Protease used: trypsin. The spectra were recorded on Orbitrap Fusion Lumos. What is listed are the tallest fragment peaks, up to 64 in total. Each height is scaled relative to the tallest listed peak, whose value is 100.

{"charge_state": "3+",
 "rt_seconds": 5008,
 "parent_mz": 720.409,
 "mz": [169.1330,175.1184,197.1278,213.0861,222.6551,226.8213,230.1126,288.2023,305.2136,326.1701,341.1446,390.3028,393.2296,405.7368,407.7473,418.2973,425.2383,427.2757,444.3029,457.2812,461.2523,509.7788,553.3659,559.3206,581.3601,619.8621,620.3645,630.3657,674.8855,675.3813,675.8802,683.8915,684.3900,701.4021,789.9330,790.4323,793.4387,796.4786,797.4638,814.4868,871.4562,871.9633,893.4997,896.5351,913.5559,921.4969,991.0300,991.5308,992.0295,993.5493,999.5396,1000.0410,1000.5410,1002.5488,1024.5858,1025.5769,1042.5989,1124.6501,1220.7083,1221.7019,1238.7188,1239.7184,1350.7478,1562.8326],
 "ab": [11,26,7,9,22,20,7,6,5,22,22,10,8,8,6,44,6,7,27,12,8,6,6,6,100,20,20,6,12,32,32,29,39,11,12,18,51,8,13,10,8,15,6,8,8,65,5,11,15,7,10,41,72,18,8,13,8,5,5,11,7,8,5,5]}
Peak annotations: y1 +R at 175.1184 | y3 +LR at 444.3029 | y3^2+ at 222.6551 | y5 +AD at 630.3657 | y6 +A at 701.4021 | y7 +L at 814.4868 | y7^2+ at 407.7473 | y8 +V at 913.5559 | y8^2+ at 457.2812 | y9 +E at 1042.5989 | y11 +PV at 1238.7188 | y11^2+ at 619.8621 | y12^2+ +Q at 683.8915 | y14^2+ +PD at 789.9330 | y15^2+ +Y at 871.4562 | b1 +(+304.21)-L at 418.2973 | b2 +Y at 581.3601 | b4 +PD at 793.4387 | b5 +Q at 921.4969 | y3-NH3 at 427.2757 | y7-H2O at 796.4786 | y7-NH3 at 797.4638 | y8-NH3 at 896.5351 | y9-H2O at 1024.5858 | y9-NH3 at 1025.5769 | y11-H2O at 1220.7083 | y11-NH3 at 1221.7019 | y12-H2O^2+ at 674.8855 | y12-NH3^2+ at 675.3813 | b6-H2O at 1000.5410 | a1 at 390.3028 | a2 at 553.3659 | a5 at 893.4997 | PV-CO internal at 169.1330 | PV internal at 197.1278 | PD internal at 213.0861 | PVE internal at 326.1701 | PDQ internal at 341.1446 | PVEV internal at 425.2383 | tag ion at 305.2136 | y11^2+ isotope at 620.3645 | y12-NH3^2+ isotope at 675.8802 | y12^2+ isotope at 684.3900 | y14^2+ isotope at 790.4323 | y15^2+ isotope at 871.9633 | y11 isotope at 1239.7184
Sequence: (+304.21)-LYPDQPVEVLAADLRR
Estimated probability: 99%
Other possibilities: none found
PTMs: a TMTpro tag on the N-terminus; Chemical formula: C91[13C]7H160N24[15N]2O28; Theoretical neutral mass: 2158.2071 Da; Explained intensity: 82%; Backbone bonds with an ion: 11 of 15; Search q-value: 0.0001